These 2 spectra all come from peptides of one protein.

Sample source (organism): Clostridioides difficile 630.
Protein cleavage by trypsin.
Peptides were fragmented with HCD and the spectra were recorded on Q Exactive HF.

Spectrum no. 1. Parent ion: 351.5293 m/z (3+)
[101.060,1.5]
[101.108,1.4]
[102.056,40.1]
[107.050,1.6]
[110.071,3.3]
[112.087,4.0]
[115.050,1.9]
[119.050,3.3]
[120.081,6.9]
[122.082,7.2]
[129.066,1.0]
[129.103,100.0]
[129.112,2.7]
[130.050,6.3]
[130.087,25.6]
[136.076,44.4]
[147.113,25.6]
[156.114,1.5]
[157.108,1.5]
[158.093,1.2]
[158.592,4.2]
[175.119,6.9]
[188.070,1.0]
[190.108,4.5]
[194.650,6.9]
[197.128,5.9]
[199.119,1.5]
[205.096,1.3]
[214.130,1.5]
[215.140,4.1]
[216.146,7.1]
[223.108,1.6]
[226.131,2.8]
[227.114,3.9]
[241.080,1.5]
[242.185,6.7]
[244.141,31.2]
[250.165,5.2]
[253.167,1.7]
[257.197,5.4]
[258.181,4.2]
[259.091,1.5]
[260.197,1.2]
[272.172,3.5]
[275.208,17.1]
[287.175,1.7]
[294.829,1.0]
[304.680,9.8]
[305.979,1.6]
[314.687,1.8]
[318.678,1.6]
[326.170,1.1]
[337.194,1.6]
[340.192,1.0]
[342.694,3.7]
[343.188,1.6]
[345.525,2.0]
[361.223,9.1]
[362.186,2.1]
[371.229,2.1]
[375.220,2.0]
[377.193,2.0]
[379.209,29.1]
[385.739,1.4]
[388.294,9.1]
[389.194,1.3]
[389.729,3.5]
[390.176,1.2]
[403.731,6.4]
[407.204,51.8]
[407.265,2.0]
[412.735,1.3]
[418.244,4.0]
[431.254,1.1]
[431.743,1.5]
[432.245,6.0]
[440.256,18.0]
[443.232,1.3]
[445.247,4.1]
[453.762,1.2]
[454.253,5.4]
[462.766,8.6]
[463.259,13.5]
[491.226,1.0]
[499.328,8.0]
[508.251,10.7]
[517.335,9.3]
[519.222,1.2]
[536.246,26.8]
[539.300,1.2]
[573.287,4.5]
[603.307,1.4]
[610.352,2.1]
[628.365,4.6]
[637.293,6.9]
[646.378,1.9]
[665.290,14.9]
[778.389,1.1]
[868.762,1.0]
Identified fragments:
imm K	101.11
imm E	102.06
imm R-NH3	112.09
y1-H2O	129.10
a1	129.11
y1-NH3	130.09
imm Y	136.08
y1	147.11
y3 2+	194.65
a2	216.15
b2-H2O	226.13
b2-NH3	227.11
internal EE-H2O	241.08
internal IK	242.19
b2	244.14
y4-H2O 2+	250.17
y2-H2O	257.20
y2-NH3	258.18
internal EE	259.09
y2	275.21
y5-H2O 2+	314.69
prec-H2O 3+	345.53
internal EIK	371.23
a3	379.21
y3	388.29
b3-H2O	389.19
b3-NH3	390.18
b3	407.20
y4-H2O	499.33
a4	508.25
y4	517.34
b4-NH3	519.22
b4	536.25
y5-H2O	628.37
a5	637.29
y5	646.38
b5	665.29
Possible peptides:
  RSYEEIKK (99%)

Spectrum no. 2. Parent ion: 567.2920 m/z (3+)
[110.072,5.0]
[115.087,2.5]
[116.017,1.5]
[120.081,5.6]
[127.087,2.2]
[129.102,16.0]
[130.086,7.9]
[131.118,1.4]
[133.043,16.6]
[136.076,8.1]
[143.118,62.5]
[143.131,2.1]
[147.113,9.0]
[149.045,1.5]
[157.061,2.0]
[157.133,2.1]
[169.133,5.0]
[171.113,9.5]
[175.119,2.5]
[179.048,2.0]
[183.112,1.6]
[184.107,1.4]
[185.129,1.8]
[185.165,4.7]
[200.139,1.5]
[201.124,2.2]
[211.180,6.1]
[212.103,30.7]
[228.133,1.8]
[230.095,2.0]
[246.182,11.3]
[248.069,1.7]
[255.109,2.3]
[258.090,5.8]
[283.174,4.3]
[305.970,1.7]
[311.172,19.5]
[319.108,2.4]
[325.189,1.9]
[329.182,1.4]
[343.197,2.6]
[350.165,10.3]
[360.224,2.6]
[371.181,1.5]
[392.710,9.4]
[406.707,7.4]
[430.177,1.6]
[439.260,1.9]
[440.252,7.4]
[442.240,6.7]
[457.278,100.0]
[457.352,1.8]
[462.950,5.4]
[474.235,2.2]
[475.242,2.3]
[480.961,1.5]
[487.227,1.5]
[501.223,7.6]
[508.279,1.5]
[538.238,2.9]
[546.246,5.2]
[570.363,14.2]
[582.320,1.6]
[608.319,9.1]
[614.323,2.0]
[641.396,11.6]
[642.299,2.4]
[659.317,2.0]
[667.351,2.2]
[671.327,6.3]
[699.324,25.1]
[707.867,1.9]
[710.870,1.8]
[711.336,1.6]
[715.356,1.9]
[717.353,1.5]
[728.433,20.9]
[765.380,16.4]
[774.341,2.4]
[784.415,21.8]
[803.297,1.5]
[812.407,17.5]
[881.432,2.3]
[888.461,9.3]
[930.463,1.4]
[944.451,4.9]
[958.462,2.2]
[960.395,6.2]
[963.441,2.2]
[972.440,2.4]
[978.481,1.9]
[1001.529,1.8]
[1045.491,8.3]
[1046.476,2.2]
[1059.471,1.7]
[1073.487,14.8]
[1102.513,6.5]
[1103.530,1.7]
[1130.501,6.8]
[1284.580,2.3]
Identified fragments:
y1-H2O	129.10
y1-NH3	130.09
imm C(cam)	133.04
a2	143.12
y1	147.11
internal AI-CO	157.13
b2	171.11
internal PN-CO	184.11
internal AI	185.13
internal PN	212.10
internal PC[Carbamidomethyl]-CO	230.10
y2	246.18
internal C[Carbamidomethyl]S	248.07
internal PC[Carbamidomethyl]	258.09
internal PNV	311.17
internal C[Carbamidomethyl]SA	319.11
internal IPN	325.19
y3-NH3	343.20
b6 2+	350.17
y3	360.22
b7 2+	406.71
y4-NH3	440.25
b4	442.24
y4	457.28
y5	570.36
y6	641.40
a6	671.33
b6	699.32
y12 2+	707.87
y7	728.43
y13 2+	765.38
a7	784.42
b7	812.41
y8	888.46
b8	972.44
b9	1059.47
a10	1102.51
b10	1130.50
Possible peptides:
  GIDRPC[Carbamidomethyl]LC[Carbamidomethyl]SAIPNVK (99%)

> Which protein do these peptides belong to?
Phosphate acyltransferase (plsX, Q18B41).

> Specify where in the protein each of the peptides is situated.
GIDRPCLCSAIPNVK (119-133), RSYEEIKK (193-200).

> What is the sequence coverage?
The coverage comes to 23 of 340 residues, or 7%.